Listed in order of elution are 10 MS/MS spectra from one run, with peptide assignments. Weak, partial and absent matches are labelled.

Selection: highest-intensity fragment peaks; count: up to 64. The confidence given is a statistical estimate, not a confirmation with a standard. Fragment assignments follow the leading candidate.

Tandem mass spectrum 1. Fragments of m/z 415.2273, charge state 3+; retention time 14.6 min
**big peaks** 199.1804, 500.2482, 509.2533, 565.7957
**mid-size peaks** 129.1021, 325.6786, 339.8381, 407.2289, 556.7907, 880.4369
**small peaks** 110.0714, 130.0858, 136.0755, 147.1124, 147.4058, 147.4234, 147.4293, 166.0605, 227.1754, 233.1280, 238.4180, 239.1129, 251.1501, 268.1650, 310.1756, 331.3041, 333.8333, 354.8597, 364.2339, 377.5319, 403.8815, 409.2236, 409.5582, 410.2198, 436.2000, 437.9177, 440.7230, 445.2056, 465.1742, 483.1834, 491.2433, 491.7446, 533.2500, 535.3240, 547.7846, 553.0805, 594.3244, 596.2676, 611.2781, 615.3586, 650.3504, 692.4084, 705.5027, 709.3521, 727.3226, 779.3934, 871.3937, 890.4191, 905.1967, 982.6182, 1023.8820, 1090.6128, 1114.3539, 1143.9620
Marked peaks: 147.1124 -> y(1) +K, 310.1756 -> y(2) +Y, 407.2289 -> y(3) +P, 535.3240 -> y(4) +K, 268.1650 -> y(4)++, 650.3504 -> y(5) +D, 325.6786 -> y(5)++, 779.3934 -> y(6) +E, 880.4369 -> y(7) +T, 440.7230 -> y(7)++, 509.2533 -> y(8)++ +H, 339.8381 -> y(8)+++, 565.7957 -> y(9)++ +I, 377.5319 -> y(9)+++, 227.1754 -> b(2) +II, 364.2339 -> b(3) +H, 594.3244 -> b(5) +TE, 709.3521 -> b(6) +D, 129.1021 -> y(1)-H2O, 130.0858 -> y(1)-NH3, 500.2482 -> y(8)-H2O++, 556.7907 -> y(9)-H2O++, 410.2198 -> b(7)-H2O++, 199.1804 -> a(2), 409.2236 -> precursor-H2O+++, 239.1129 -> internal HT, 251.1501 -> internal IH, 483.1834 -> internal HTED, 110.0714 -> Imm-H, 136.0755 -> Imm-Y, 409.5582 -> precursor-H2O+++ isotope
Match: IIHTEDKPYK
Assignment confidence: 99%
Mods: none; Monoisotopic mass: 1242.6608 Da; Share of listed intensity explained: 83%

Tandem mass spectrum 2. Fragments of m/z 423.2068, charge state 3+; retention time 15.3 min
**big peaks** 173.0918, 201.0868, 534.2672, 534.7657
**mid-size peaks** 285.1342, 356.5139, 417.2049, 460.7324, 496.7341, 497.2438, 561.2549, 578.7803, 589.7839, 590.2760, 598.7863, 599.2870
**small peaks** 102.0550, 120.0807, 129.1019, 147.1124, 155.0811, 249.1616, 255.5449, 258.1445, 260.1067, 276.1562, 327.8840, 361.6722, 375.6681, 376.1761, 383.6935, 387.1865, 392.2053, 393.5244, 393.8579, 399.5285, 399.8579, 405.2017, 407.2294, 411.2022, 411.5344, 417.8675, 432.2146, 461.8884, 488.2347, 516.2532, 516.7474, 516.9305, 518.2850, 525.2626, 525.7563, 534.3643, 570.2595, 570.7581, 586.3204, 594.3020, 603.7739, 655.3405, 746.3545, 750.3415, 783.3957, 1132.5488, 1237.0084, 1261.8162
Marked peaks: 147.1124 -> y(1) +K, 276.1562 -> y(2) +E, 405.2017 -> y(3) +E, 518.2850 -> y(4) +L, 655.3405 -> y(5) +H, 783.3957 -> y(6) +Q, 392.2053 -> y(6)++, 460.7324 -> y(7)++ +H, 534.2672 -> y(8)++ +F, 356.5139 -> y(8)+++, 598.7863 -> y(9)++ +E, 399.5285 -> y(9)+++, 201.0868 -> b(2) +AE, 750.3415 -> b(6), 375.6681 -> b(6)++, 432.2146 -> b(7)++ +L, 496.7341 -> b(8)++ +E, 561.2549 -> b(9)++ +E, 129.1019 -> y(1)-H2O, 258.1445 -> y(2)-H2O, 387.1865 -> y(3)-H2O, 383.6935 -> y(6)-NH3++, 525.2626 -> y(8)-H2O++, 525.7563 -> y(8)-NH3++, 589.7839 -> y(9)-H2O++, 590.2760 -> y(9)-NH3++, 173.0918 -> a(2), 417.2049 -> precursor-H2O+++, 285.1342 -> internal FH, 102.0550 -> Imm-E, 120.0807 -> Imm-F, 534.7657 -> y(8)++ isotope, 599.2870 -> y(9)++ isotope
Match: AEFHQHLEEK
Assignment confidence: 99%
Mods: none; Monoisotopic mass: 1266.5993 Da; Share of listed intensity explained: 75%

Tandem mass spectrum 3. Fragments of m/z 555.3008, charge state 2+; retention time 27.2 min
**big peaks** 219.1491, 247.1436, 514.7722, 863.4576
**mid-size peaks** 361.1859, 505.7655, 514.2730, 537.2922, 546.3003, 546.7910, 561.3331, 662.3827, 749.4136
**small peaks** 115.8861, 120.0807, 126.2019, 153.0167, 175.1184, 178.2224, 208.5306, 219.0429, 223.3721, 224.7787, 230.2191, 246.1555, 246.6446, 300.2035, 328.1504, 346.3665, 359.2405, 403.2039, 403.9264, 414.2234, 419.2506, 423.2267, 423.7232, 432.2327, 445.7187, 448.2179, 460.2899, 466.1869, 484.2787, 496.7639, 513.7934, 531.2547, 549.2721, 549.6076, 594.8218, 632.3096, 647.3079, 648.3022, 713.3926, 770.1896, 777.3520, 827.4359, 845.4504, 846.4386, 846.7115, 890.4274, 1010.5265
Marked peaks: 175.1184 -> y(1) +R, 246.1555 -> y(2) +A, 359.2405 -> y(3) +L, 460.2899 -> y(4) +T, 561.3331 -> y(5) +T, 662.3827 -> y(6) +T, 749.4136 -> y(7) +S, 863.4576 -> y(8) +N, 432.2327 -> y(8)++, 1010.5265 -> y(9) +F, 505.7655 -> y(9)++, 247.1436 -> b(2) +VF, 361.1859 -> b(3) +N, 448.2179 -> b(4) +S, 845.4504 -> y(8)-H2O, 423.2267 -> y(8)-H2O++, 423.7232 -> y(8)-NH3++, 496.7639 -> y(9)-H2O++, 531.2547 -> b(5)-H2O, 846.4386 -> b(8)-H2O, 219.1491 -> a(2), 546.3003 -> precursor-H2O++, 546.7910 -> precursor-NH3++, 120.0807 -> Imm-F
Match: VFNSTTTLAR
Assignment confidence: 99%
Mods: none; Monoisotopic mass: 1108.5877 Da; Share of listed intensity explained: 63%

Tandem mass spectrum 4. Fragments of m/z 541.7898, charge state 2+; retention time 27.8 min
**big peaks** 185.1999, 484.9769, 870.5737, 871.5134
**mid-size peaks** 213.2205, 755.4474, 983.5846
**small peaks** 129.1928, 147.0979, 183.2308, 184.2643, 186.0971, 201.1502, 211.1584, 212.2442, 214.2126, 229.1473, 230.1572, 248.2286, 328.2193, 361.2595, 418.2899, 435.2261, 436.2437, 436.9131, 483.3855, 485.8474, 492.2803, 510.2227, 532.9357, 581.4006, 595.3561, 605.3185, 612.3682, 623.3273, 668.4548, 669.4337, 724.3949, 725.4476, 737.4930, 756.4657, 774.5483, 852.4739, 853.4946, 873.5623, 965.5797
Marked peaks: none made
Match: VLDSSYGITK
Assignment confidence: 60%
Close rivals: none of these (confidence 40%)

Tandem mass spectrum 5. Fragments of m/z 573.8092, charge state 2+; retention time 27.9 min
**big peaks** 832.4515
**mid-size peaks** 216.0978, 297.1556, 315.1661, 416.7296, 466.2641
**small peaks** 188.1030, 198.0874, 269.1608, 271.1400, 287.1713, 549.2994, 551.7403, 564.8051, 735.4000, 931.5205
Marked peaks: 549.2994 -> y(5), 735.4000 -> y(7) +SV, 832.4515 -> y(8) +P, 416.7296 -> y(8)++, 931.5205 -> y(9) +V, 466.2641 -> y(9)++, 216.0978 -> b(2) +NT, 315.1661 -> b(3) +V, 198.0874 -> b(2)-H2O, 297.1556 -> b(3)-H2O, 188.1030 -> a(2), 287.1713 -> a(3), 564.8051 -> precursor-H2O++
Match: NTVPSVSSISR
Assignment confidence: 90%
Mods: none; Monoisotopic mass: 1145.6041 Da; Share of listed intensity explained: 97%

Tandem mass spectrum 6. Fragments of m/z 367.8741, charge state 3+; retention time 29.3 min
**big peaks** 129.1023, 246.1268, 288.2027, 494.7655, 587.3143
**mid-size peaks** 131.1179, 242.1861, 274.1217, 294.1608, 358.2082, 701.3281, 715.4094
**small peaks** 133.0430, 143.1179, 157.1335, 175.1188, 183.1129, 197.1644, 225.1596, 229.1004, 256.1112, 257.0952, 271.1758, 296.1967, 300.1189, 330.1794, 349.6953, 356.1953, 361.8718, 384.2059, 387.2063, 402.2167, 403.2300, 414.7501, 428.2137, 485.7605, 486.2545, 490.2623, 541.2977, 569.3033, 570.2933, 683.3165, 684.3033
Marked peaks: 175.1188 -> y(1) +R, 288.2027 -> y(2) +L, 403.2300 -> y(3) +D, 490.2623 -> y(4) +S, 587.3143 -> y(5) +P, 294.1608 -> y(5)++, 715.4094 -> y(6) +K, 358.2082 -> y(6)++, 414.7501 -> y(7)++ +L, 494.7655 -> y(8)++ +C(cam), 330.1794 -> y(8)+++, 274.1217 -> b(2) +LC(cam), 387.2063 -> b(3) +L, 271.1758 -> y(2)-NH3, 569.3033 -> y(5)-H2O, 570.2933 -> y(5)-NH3, 349.6953 -> y(6)-NH3++, 485.7605 -> y(8)-H2O++, 486.2545 -> y(8)-NH3++, 256.1112 -> b(2)-H2O, 246.1268 -> a(2), 361.8718 -> precursor-H2O+++, 242.1861 -> internal LK, 300.1189 -> internal PSD, 402.2167 -> internal C(cam)LK, 428.2137 -> internal KPSD, 133.0430 -> Imm-C(cam)
Match: LC(cam)LKPSDLR
Assignment confidence: 99%
Mods: carbamidomethylation on C2; Monoisotopic mass: 1100.6012 Da; Share of listed intensity explained: 79%

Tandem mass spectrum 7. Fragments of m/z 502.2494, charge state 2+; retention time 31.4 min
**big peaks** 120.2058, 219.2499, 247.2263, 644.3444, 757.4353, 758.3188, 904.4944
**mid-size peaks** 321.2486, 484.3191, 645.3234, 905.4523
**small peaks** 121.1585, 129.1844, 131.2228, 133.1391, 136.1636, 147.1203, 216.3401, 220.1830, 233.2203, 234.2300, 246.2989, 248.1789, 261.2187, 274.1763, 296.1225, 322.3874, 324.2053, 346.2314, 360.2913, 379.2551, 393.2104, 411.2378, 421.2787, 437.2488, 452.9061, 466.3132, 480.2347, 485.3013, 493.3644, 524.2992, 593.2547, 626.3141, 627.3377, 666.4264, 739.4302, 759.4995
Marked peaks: none made
Match: VFLC(cam)YSSK
Assignment confidence: 60%
Close rivals: none of these (confidence 40%)

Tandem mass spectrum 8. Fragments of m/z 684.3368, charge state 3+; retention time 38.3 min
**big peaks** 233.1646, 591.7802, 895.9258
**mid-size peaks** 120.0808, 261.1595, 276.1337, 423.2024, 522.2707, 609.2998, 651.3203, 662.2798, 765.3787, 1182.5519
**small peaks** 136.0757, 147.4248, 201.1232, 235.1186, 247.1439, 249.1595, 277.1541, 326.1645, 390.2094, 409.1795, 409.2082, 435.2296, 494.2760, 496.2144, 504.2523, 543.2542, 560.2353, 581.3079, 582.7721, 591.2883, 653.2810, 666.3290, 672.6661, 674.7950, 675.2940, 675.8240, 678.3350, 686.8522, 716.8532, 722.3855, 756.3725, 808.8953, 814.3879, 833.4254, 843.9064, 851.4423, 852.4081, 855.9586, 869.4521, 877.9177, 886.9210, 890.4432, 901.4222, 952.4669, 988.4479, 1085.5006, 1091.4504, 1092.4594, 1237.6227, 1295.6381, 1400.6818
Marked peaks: 390.2094 -> y(4), 504.2523 -> y(5) +N, 651.3203 -> y(6) +F, 326.1645 -> y(6)++, 814.3879 -> y(7) +Y, 901.4222 -> y(8) +S, 988.4479 -> y(9) +S, 1085.5006 -> y(10) +P, 543.2542 -> y(10)++, 1182.5519 -> y(11) +P, 591.7802 -> y(11)++, 1295.6381 -> y(12) +L, 716.8532 -> y(13)++ +H, 765.3787 -> y(14)++ +P, 808.8953 -> y(15)++ +S, 852.4081 -> y(16)++ +S, 895.9258 -> y(17)++ +S, 952.4669 -> y(18)++ +L, 261.1595 -> b(2) +FL, 756.3725 -> b(7), 869.4521 -> b(8) +L, 1237.6227 -> b(12), 1400.6818 -> b(13) +Y, 582.7721 -> y(11)-H2O++, 886.9210 -> y(17)-H2O++, 851.4423 -> b(8)-H2O, 233.1646 -> a(2), 678.3350 -> precursor-H2O+++, 201.1232 -> internal LS, 235.1186 -> internal PH, 409.1795 -> internal SSPH, 120.0808 -> Imm-F, 136.0757 -> Imm-Y
Match: FLSSSPHLPPSSYFNASGR
Assignment confidence: 99%
Mods: none; Monoisotopic mass: 2049.9908 Da; Share of listed intensity explained: 66%

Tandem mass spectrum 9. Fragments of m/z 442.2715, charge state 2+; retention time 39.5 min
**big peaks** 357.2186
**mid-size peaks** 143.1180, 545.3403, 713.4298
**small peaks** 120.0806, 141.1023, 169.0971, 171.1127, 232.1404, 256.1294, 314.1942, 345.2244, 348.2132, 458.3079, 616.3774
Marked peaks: 232.1404 -> y(2) +GR, 345.2244 -> y(3) +L, 458.3079 -> y(4) +L, 545.3403 -> y(5) +S, 616.3774 -> y(6) +A, 713.4298 -> y(7) +P, 357.2186 -> y(7)++, 171.1127 -> b(2) +GL, 348.2132 -> y(7)-H2O++, 143.1180 -> a(2), 141.1023 -> internal PA-CO, 169.0971 -> internal PA, 256.1294 -> internal PAS
Match: GLPASLLGR
Assignment confidence: 99%
Mods: none; Monoisotopic mass: 882.5287 Da; Share of listed intensity explained: 99%

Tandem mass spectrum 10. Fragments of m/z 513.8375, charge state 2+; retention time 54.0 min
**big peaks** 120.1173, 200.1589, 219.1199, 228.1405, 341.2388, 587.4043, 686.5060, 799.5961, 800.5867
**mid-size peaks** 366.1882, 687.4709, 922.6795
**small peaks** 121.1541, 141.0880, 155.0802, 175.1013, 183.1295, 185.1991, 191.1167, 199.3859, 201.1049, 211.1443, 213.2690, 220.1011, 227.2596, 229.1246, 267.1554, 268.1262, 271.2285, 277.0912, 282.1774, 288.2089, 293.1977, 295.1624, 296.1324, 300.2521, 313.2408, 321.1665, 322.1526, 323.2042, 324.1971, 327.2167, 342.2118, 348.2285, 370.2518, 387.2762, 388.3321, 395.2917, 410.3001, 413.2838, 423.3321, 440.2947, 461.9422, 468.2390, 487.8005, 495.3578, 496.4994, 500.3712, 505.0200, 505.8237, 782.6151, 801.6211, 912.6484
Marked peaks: 387.2762 -> y(3) +VLR, 440.2947 -> b(4), 370.2518 -> y(3)-NH3, 323.2042 -> b(3)-H2O, 324.1971 -> b(3)-NH3
Match: NLLVSLVLR
Assignment confidence: 90%
Mods: none; Monoisotopic mass: 1025.6597 Da; Share of listed intensity explained: 2%

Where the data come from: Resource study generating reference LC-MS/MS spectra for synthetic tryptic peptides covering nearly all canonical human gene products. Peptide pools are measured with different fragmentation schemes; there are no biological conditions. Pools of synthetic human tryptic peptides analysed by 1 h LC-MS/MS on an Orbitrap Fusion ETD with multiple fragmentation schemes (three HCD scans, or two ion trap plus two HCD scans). Sample conditions: run type: standard. Fragmentation by HCD. The peptides are synthetic standards.